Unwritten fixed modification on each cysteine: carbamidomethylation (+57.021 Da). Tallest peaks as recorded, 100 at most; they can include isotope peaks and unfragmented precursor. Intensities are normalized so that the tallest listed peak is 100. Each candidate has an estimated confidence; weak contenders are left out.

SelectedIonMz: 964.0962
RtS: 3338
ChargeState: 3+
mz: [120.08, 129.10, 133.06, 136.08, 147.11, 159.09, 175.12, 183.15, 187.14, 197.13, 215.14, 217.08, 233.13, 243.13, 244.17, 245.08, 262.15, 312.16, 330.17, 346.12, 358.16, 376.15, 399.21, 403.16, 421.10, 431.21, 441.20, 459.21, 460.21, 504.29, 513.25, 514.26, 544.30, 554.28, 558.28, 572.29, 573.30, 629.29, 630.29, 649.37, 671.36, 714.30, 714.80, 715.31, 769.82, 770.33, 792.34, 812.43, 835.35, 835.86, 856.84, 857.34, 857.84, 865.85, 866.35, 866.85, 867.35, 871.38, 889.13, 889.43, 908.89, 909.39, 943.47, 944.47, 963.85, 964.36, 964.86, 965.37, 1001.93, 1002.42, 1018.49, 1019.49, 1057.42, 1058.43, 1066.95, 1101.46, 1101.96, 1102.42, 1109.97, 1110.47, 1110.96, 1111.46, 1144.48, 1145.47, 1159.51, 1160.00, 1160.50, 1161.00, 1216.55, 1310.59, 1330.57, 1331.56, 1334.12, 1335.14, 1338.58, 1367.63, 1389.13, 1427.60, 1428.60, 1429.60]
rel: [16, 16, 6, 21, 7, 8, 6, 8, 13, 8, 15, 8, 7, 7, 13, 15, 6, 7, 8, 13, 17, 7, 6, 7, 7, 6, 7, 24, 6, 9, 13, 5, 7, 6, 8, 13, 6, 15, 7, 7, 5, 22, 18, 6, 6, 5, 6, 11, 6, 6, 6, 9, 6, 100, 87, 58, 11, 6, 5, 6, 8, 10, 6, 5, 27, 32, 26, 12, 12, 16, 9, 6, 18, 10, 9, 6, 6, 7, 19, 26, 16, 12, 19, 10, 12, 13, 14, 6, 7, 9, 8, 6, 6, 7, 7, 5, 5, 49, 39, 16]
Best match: LTDELVSEWFNQPWSGEENDNHSR picked at isotope +1
ID confidence: highly likely, 90%
Modified residues: none; Bonds covered: 16 of 23; Protein match: Mediator of RNA polymerase II transcription subunit 13-like (MED13L, Q71F56); Residues: 1475-1498
Assignments:
1427.60  y12
1428.60  y12 13C
1110.47  y18^2 13C
459.21  b4
714.30  y12^2
1144.48  y10
1109.97  y18^2
714.80  y12^2 13C
1057.42  y9
358.16  int(DEL)
120.08  immonium F
1002.42  y16^2 13C
1429.60  y12 13C2
1110.96  y18^2 13C2
215.14  b2
1160.50  y19^2 13C2
572.29  b5
1160.00  y19^2 13C
346.12  int(TDE)
187.14  a2
513.25  y4
1159.51  y19^2
1001.93  y16^2
1111.46  y18^2 13C3
1058.43  y9 13C
909.39  y15^2 13C
1145.47  y10 13C
330.17  b3
159.09  immonium W
197.13  b2-H2O
908.89  y15^2
441.20  b4-H2O
403.16  int(SEW)
312.16  b3-H2O
544.30  a5
835.35  y14^2
431.21  a4
262.15  y2
1161.00  y19^2 13C3
1101.46  y18-NH3^2
554.28  b5-H2O
769.82  y13-NH3^2
835.86  y14^2 13C
1101.96  y18-NH3^2 13C
175.12  y1
460.21  b4 13C
715.31  y12^2 13C2
573.30  b5 13C
871.38  y7
399.21  y3
671.36  b6
514.26  y4 13C

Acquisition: The origin of the sample is Homo sapiens. Cleaved with trypsin. The spectra were recorded with HCD fragmentation.